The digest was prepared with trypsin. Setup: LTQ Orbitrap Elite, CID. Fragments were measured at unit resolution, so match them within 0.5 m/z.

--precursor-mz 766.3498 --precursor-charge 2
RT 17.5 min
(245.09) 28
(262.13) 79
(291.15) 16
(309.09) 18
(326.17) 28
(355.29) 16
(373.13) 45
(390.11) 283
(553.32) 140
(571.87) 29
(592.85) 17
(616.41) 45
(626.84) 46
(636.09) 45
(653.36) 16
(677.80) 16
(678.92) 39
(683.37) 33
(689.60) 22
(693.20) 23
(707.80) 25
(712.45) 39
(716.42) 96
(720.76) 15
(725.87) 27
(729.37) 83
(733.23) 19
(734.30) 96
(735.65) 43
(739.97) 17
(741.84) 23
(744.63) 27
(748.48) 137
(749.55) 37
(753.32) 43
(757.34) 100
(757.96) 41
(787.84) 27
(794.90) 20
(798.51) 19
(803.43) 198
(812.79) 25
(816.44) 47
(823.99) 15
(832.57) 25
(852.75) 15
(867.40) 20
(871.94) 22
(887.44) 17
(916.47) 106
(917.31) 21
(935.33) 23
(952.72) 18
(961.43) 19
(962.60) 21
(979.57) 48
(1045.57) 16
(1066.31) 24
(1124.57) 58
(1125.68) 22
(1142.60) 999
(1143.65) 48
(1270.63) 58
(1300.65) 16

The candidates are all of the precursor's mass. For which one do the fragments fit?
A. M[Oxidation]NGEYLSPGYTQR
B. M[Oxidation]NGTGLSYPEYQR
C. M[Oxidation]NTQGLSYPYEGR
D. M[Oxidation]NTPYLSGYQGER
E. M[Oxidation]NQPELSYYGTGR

Choose E, M[Oxidation]NQPELSYYGTGR. Count of matched b and y ions: 4 for A, 5 for B, 6 for C, 5 for D and 17 for E.

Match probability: 99%
Fragment assignments: {"y5": 553.32, "y6 +Y": 716.42, "y7 +S": 803.43, "y8 +L": 916.47, "y10 +PE": 1142.60, "y10(2+)": 571.87, "y11 +Q": 1270.63, "y11(2+)": 636.09, "b2 +M[Oxidation]N": 262.13, "b5 +QPE": 616.41, "b6 +L": 729.37, "b7 +S": 816.44, "b8 +Y": 979.57, "b2-NH3": 245.09, "b3-NH3": 373.13, "b6-NH3": 712.45, "b8-H2O": 961.43, "b3 or y4": 390.11, "precursor-H2O(2+)": 757.34, "y8 isotope": 917.31, "y10 isotope": 1143.65}